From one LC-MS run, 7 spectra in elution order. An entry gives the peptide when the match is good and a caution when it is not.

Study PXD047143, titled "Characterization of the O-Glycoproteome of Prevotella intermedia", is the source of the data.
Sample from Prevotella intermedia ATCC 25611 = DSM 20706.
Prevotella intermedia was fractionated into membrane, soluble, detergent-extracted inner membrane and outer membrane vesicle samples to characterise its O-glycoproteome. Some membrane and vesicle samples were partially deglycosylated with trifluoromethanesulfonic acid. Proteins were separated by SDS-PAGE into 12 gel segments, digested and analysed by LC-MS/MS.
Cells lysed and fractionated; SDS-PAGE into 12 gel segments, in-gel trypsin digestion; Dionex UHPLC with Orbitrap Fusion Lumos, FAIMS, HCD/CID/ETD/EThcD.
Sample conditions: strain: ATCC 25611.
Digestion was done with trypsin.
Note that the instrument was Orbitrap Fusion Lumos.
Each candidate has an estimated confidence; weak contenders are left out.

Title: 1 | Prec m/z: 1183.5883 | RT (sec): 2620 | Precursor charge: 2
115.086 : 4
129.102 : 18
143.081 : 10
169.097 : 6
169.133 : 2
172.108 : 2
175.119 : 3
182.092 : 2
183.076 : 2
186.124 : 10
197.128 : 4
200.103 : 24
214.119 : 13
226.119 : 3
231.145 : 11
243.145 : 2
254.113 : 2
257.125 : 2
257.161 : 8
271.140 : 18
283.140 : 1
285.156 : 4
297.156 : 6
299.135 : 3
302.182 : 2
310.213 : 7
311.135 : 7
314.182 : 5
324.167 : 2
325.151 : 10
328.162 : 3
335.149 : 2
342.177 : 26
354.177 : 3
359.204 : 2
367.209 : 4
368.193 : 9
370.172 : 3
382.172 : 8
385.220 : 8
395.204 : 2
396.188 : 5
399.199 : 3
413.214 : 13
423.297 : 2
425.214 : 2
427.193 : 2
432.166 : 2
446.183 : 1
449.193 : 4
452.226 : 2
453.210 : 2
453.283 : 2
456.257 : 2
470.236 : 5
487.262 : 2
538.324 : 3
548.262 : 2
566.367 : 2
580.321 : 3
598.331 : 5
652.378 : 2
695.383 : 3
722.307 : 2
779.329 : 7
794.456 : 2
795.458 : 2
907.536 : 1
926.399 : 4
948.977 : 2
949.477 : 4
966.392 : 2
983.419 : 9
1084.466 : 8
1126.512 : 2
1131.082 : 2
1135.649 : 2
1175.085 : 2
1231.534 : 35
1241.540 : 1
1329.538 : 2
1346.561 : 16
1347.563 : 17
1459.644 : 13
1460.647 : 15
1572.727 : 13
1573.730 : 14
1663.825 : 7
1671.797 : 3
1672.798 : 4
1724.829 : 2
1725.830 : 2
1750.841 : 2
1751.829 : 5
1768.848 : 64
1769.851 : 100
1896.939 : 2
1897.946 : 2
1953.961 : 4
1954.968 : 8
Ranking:
1) AAAQAGKPVLLDFTGFGC[Propionamide]VNC[Carbamidomethyl]R: highly likely
Mass error: -2.1 ppm
Bond coverage: 20 of 21
Fragment ions:
mz,ion
115.09,a2
143.08,b2
169.13,internal PV-CO
172.11,internal AQ-CO
175.12,y1
186.12,a3
197.13,internal PV
200.10,internal AQ
214.12,b3
257.13,internal QAG
257.16,internal AGK
271.14,internal AAQ
310.21,internal PVL
314.18,a4
324.17,b4-H2O
325.15,b4-NH3
328.16,internal AQAG
335.15,y2
342.18,b4
385.22,a5
395.20,b5-H2O
396.19,b5-NH3
413.21,b5
423.30,internal PVLL
432.17,y3-NH3
449.19,y3
452.23,b6-H2O
453.21,b6-NH3
470.24,b6
538.32,internal PVLLD
548.26,y4
580.32,b7-H2O
598.33,b7
695.38,b8
722.31,y5
779.33,y6
794.46,b9
795.46,b9 13C
907.54,b10
926.40,y7
948.98,y16++
966.39,y8-NH3
983.42,y8
1084.47,y9
1135.65,b12
1175.09,p-NH3++
1231.53,y10
1329.54,y11-NH3
1346.56,y11
1347.56,y11 13C
1459.64,y12
1460.65,y12 13C
1572.73,y13
1573.73,y13 13C
1671.80,y14
1672.80,y14 13C
1750.84,y15-H2O
1751.83,y15-NH3
1768.85,y15
1769.85,y15 13C
1896.94,y16
1897.95,y16 13C
1953.96,y17
1954.97,y17 13C

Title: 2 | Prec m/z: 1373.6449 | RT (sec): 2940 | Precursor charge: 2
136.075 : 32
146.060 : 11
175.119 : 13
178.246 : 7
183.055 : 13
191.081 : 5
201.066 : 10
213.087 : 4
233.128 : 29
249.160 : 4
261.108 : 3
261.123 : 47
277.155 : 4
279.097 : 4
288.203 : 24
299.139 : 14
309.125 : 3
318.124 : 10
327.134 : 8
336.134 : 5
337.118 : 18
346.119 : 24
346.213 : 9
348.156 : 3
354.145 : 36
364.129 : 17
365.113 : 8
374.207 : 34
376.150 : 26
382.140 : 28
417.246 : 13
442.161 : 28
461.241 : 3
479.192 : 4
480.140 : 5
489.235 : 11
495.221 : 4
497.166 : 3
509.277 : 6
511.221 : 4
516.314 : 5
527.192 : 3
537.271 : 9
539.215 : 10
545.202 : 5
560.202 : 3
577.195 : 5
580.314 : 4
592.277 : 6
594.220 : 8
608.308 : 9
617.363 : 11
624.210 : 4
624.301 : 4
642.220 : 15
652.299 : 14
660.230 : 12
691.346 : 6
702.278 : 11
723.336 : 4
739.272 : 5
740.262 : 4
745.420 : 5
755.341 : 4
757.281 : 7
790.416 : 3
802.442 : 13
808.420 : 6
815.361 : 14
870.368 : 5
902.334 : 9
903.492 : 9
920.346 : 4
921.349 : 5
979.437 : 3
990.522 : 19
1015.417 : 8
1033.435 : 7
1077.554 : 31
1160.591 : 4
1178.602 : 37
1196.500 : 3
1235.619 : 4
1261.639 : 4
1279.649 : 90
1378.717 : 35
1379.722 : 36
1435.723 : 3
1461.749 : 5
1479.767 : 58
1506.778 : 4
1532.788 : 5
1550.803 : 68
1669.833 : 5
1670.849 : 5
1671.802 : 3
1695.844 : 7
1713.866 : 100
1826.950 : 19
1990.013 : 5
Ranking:
1) W[Dioxidation]YYDPYIYATVTTSSTGQTVELR: highly likely
Mass error: -2.1 ppm
Bond coverage: 21 of 22
Fragment ions:
mz,ion
136.08,imm(Y)
175.12,y1
191.08,a1
213.09,internal DP
233.13,internal PY-CO
249.16,internal YI-CO
261.12,internal PY
277.16,internal YI
279.10,internal YD
288.20,y2
299.14,internal YY-CO
327.13,internal YY
354.15,a2
364.13,b2-H2O
374.21,internal PYI
376.15,internal YDP
382.14,b2
417.25,y3
442.16,internal YYD
489.24,internal DPYI
516.31,y4
527.19,b3-H2O
537.27,internal PYIY
539.22,internal YYDP
545.20,b3
608.31,internal PYIYA
617.36,y5
642.22,b4-H2O
660.23,b4
739.27,b5-H2O
745.42,y6
757.28,b5
802.44,y7
902.33,b6-H2O
903.49,y8
920.35,b6
990.52,y9
1015.42,b7-H2O
1033.44,b7
1077.55,y10
1160.59,y11-H2O
1178.60,y11
1196.50,b8
1261.64,y12-H2O
1279.65,y12
1378.72,y13
1379.72,y13 13C
1461.75,y14-H2O
1479.77,y14
1532.79,y15-H2O
1550.80,y15
1695.84,y16-H2O
1713.87,y16
1826.95,y17
1990.01,y18

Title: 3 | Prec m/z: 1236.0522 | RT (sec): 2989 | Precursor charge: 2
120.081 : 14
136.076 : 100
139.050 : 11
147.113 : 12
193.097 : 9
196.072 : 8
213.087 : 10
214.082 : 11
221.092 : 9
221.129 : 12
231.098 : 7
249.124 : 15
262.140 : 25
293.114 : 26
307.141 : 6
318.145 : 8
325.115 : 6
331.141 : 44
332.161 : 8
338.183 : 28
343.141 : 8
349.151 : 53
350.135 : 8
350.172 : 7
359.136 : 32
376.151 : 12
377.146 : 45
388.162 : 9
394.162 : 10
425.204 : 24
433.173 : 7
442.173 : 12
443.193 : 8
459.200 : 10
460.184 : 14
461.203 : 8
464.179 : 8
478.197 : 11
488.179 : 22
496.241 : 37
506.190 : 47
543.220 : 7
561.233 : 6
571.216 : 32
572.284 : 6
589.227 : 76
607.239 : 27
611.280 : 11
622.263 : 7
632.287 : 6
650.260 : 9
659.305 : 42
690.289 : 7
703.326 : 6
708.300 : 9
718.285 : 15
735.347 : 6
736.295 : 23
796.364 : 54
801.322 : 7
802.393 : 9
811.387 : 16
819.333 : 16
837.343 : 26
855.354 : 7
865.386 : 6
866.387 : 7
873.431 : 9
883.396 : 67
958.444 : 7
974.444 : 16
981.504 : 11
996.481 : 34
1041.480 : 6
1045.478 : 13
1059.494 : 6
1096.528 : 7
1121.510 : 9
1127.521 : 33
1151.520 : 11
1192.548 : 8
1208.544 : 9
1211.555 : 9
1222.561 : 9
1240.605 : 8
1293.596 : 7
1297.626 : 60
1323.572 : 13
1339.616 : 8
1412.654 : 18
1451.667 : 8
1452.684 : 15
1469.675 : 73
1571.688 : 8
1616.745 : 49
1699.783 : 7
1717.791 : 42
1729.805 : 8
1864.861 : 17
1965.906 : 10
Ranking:
1) [Acetyl]-GGGYETFTFGDGLMLSHYAYDK: highly likely
Mass error: +4.5 ppm
Bond coverage: 19 of 21
Fragment ions:
mz,ion
120.08,imm(F)
136.08,imm(Y)
139.05,b2-H2O
147.11,y1
193.10,internal GY-CO
196.07,b3-H2O
213.09,internal ET-H2O
214.08,b3
221.09,internal GY
221.13,internal TF-CO
231.10,internal ET
249.12,internal TF
262.14,y2
293.11,internal YE
332.16,internal TFT-H2O
338.18,internal LSH
349.15,a4
350.14,internal GYE
350.17,internal TFT
359.14,b4-H2O
376.15,internal YET-H2O
377.15,b4
388.16,internal SHY
394.16,internal YET
425.20,y3
459.20,internal SHYA
478.20,a5
488.18,b5-H2O
496.24,y4
506.19,b5
589.23,b6-H2O
607.24,b6
659.31,y5
735.35,y13++
736.30,b7-H2O
796.36,y6
837.34,b8-H2O
855.35,b8
865.39,y7-H2O
883.40,y7
974.44,y17-H2O++
996.48,y8
1127.52,y9
1240.61,y10
1297.63,y11
1412.65,y12
1451.67,y13-H2O
1469.68,y13
1616.75,y14
1699.78,y15-H2O
1717.79,y15
1864.86,y16
1965.91,y17

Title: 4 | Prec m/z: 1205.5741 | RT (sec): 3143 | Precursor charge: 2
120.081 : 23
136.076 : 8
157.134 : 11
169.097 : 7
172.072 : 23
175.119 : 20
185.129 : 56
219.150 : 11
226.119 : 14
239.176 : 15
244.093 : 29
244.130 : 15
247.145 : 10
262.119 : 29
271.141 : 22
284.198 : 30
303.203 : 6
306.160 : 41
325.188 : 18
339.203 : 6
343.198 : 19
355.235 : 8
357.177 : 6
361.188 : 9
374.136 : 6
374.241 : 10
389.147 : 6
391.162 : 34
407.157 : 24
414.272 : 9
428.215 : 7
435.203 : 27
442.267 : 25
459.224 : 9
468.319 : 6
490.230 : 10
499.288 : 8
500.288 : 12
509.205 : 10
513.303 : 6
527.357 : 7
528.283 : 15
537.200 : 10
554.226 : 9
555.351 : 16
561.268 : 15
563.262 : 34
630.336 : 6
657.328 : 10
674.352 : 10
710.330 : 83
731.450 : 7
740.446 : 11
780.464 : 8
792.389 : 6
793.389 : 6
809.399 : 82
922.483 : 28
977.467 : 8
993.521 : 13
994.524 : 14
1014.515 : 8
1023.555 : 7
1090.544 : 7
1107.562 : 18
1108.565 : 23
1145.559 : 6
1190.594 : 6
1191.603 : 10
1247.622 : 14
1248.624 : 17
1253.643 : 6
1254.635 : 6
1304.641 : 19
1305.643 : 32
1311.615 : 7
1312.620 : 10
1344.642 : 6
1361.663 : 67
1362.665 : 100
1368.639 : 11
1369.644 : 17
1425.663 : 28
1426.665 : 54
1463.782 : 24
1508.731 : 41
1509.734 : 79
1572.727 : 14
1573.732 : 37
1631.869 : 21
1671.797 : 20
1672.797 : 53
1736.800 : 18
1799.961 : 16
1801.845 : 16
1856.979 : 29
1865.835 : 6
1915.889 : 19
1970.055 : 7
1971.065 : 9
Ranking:
1) IAVFNEYFGGGM[Oxidation]NAIVFQEMR with an M+1 precursor: almost certain
Bond coverage: 16 of 20
Fragment ions:
mz,ion
120.08,imm(F)
136.08,imm(Y)
157.13,a2
172.07,internal GGG
175.12,y1
185.13,b2
262.12,internal FGG
284.20,b3
306.16,y2
361.19,internal VFN
389.15,internal QEM
391.16,internal FNE
407.16,internal NEY
435.20,y3
490.23,internal VFNE
528.28,b5-NH3
554.23,internal FNEY
563.26,y4
657.33,b6-NH3
674.35,b6
710.33,y5
809.40,y6
922.48,y7
993.52,y8
994.52,y8 13C
1090.54,y9-NH3
1107.56,y9
1108.57,y9 13C
1190.59,y10-CH4SO
1191.60,y10-CH4SO 13C
1247.62,y11-CH4SO
1248.62,y11-CH4SO 13C
1304.64,y12-CH4SO
1305.64,y12-CH4SO 13C
1311.62,y11
1312.62,y11 13C
1361.66,y13-CH4SO
1362.67,y13-CH4SO 13C
1368.64,y12
1369.64,y12 13C
1425.66,y13
1426.67,y13 13C
1508.73,y14-CH4SO
1509.73,y14-CH4SO 13C
1572.73,y14
1573.73,y14 13C
1671.80,y15-CH4SO
1672.80,y15-CH4SO 13C

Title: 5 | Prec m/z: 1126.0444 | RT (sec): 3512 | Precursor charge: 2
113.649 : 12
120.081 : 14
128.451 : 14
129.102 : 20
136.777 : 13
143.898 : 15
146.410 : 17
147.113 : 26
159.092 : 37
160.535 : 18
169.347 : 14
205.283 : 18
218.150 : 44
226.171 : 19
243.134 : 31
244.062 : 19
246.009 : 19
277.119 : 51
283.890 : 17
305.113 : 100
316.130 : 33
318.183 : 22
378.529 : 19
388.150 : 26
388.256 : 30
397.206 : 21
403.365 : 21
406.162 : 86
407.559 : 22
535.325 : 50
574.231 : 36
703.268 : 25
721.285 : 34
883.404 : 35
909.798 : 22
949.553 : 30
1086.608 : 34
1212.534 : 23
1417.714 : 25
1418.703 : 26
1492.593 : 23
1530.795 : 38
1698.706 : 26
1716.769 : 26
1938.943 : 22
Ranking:
1) [Delta:H(2)C(2)]-YDTWELTDDHGMLIFGIAK: highly likely
Mass error: +3.3 ppm
Bond coverage: 10 of 18
Fragment ions:
mz,ion
120.08,imm(F)
129.10,y1-H2O
147.11,y1
159.09,imm(W)
218.15,y2
243.13,internal EL
277.12,a2
305.11,b2
316.13,internal WE
318.18,internal IFG
388.15,b3-H2O
388.26,y4
406.16,b3
535.33,y5
574.23,b4-H2O
703.27,b5-H2O
721.29,b5
949.55,y9
1086.61,y10
1417.71,y13
1530.80,y14
1716.77,b14

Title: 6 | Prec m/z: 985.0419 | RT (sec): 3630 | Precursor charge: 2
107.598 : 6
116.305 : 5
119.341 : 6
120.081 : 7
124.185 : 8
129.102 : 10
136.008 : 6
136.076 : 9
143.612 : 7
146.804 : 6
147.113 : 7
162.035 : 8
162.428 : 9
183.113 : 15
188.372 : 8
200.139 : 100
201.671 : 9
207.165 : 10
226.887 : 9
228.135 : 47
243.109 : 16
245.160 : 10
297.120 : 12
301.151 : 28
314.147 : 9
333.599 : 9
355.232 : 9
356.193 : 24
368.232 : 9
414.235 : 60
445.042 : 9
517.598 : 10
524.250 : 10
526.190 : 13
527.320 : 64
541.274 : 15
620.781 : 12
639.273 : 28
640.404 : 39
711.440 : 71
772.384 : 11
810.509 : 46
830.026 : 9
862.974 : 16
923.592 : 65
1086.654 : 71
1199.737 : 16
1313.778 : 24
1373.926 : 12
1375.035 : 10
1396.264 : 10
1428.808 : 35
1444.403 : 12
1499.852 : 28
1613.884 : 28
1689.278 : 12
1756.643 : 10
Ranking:
1) NIQNADNLYLVALLIN[Ammonia-loss]GK: more likely than not
Fragment ions:
mz,ion
129.10,y1-H2O
136.08,imm(Y)
147.11,y1
200.14,a2
228.14,b2
243.11,internal QN
301.15,y3
314.15,internal QNA
356.19,b3
414.24,y4
524.25,b5-NH3
527.32,y5
541.27,b5
639.27,b6-NH3
640.40,y6
711.44,y7
810.51,y8
862.97,y16-NH3++
923.59,y9
1086.65,y10
1199.74,y11
1313.78,y12
1428.81,y13
1499.85,y14
1613.88,y15

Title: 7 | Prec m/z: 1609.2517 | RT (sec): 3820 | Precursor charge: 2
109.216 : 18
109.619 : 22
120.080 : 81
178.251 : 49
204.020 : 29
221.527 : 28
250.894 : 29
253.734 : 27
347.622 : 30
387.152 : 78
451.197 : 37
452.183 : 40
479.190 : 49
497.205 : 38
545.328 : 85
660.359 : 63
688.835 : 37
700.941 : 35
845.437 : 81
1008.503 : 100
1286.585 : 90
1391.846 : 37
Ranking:
1) EYGFVFPSSDIYDGLAAVYDYGQN[Deamidated]GVELK: about even
Fragment ions:
mz,ion
120.08,imm(F)
387.15,internal PSSD
479.19,b4-H2O
497.21,b4
545.33,y5
660.36,y6
845.44,y8
1008.50,y9
1286.59,y11